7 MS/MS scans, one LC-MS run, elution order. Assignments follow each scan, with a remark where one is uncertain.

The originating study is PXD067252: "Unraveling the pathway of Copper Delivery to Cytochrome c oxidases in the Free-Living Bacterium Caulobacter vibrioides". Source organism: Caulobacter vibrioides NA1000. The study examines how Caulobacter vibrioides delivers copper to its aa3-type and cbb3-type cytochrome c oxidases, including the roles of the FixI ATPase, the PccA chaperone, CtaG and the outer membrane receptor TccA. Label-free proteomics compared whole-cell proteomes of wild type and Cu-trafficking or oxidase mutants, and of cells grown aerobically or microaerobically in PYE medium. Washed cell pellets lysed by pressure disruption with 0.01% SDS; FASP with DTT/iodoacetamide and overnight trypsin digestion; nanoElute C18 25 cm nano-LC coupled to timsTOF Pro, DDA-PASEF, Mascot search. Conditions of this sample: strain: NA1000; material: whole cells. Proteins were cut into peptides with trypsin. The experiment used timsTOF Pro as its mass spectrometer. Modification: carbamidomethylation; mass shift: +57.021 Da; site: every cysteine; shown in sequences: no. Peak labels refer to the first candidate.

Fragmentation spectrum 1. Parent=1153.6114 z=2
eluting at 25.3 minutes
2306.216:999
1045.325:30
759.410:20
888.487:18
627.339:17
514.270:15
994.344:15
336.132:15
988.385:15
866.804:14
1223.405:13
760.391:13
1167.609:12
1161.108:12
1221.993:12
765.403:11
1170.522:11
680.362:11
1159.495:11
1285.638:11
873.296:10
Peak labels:
- prec, 2306.216
- y7, 759.410
- y17-NH3^2+, 888.487
- b6, 627.339
- b5, 514.270
- b15-H2O^2+, 765.403
Assignment: NKEAALHVSNVAVVDSNGKPTR - 0.60; something else - 0.40

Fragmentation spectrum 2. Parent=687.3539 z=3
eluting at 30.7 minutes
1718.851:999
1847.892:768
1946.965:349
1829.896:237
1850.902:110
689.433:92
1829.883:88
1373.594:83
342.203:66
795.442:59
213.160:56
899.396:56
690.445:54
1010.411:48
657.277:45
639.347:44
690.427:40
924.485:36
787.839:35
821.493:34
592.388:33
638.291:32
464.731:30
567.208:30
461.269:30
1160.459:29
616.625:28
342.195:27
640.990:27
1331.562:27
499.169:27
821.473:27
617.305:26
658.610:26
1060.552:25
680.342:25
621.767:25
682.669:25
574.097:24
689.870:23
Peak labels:
- y15, 1718.851
- y16, 1847.892
- y17, 1946.965
- y6, 689.433
- y16-H2O, 1829.883
- b3, 342.203
- b2, 213.160
- y5, 592.388
Assignment: IVEPDETARNDMPGFIKK - 0.90

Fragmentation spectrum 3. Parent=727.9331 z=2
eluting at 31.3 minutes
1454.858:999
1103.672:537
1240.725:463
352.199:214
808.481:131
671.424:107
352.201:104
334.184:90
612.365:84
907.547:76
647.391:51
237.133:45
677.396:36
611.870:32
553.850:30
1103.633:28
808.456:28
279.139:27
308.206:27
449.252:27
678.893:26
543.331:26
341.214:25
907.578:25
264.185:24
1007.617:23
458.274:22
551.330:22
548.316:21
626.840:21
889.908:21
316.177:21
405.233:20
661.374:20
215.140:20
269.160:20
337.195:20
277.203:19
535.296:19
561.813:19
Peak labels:
- prec, 1454.858
- y11, 1103.672
- y12, 1240.725
- b3, 352.199
- y8, 808.481
- y7, 671.424
- b3-H2O, 334.184
- y9, 907.547
- b6, 647.391
- internal VH, 237.133
- b4, 449.252
- b5, 548.316
- b2, 215.140
Assignment: TLHPVVHGGLLGVR - 0.90

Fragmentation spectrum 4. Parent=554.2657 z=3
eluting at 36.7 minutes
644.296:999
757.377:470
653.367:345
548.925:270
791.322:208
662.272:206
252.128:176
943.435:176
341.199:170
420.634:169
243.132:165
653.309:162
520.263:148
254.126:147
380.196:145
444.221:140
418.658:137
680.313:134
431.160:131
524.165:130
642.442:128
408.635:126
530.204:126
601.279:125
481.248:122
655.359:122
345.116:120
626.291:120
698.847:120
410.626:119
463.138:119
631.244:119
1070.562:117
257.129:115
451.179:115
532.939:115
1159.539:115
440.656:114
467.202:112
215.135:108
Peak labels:
- y6, 644.296
- y7, 757.377
- b7, 791.322
- b6, 662.272
- y3, 341.199
- y6-H2O, 626.291
- y10, 1070.562
Assignment: DM[+15.9949]NTLAEILSSEHGK - 0.90

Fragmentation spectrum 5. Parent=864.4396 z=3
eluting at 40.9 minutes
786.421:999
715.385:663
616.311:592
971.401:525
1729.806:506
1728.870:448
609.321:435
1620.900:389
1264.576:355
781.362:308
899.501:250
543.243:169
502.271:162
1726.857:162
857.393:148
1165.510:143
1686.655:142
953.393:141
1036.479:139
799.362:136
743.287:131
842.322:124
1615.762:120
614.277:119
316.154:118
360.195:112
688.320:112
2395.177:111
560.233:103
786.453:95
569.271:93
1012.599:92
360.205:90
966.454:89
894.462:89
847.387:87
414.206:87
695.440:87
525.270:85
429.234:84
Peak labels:
- y8, 786.421
- y7, 715.385
- y6, 616.311
- b10, 971.401
- internal PPVSLD, 609.321
- y16, 1620.900
- b13, 1264.576
- b8-H2O, 781.362
- y9, 899.501
- b5, 543.243
- y5, 502.271
- b12, 1165.510
- b10-H2O, 953.393
- b8, 799.362
- b6, 614.277
- y3, 360.195
- y10, 1012.599
- b4, 414.206
- internal SLDL, 429.234
Assignment: VEQGEAGQGDPPVSLDLIAVNAAGQR - 0.99

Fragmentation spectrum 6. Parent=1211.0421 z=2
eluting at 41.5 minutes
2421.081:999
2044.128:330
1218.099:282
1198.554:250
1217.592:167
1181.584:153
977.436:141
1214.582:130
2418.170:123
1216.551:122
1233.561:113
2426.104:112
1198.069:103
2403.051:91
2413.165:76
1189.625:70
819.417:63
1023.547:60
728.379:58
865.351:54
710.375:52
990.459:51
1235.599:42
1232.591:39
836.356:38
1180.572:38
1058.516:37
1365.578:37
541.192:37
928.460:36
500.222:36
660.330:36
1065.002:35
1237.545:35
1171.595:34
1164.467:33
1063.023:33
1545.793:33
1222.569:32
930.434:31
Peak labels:
- prec, 2421.081
- b7, 728.379
- b7-H2O, 710.375
- y9, 990.459
- y12, 1365.578
- b9, 928.460
- y6, 660.330
Assignment: EAAIETLEAQMDEAQMDEAGLR - 0.60; something else - 0.40

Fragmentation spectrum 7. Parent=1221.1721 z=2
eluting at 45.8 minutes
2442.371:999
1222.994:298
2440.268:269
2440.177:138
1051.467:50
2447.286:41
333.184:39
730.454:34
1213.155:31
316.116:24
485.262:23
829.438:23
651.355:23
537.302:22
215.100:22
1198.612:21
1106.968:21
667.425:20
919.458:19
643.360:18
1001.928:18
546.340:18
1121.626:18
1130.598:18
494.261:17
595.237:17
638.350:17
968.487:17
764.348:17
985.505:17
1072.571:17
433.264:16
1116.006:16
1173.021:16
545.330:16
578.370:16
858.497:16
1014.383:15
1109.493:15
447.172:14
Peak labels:
- y3, 333.184
- b11, 1198.612
- b6, 643.360
- y11, 1130.598
- y5, 545.330
- y8, 858.497
Assignment: TTLDVLNAQLELSNAELALVSAR - 0.90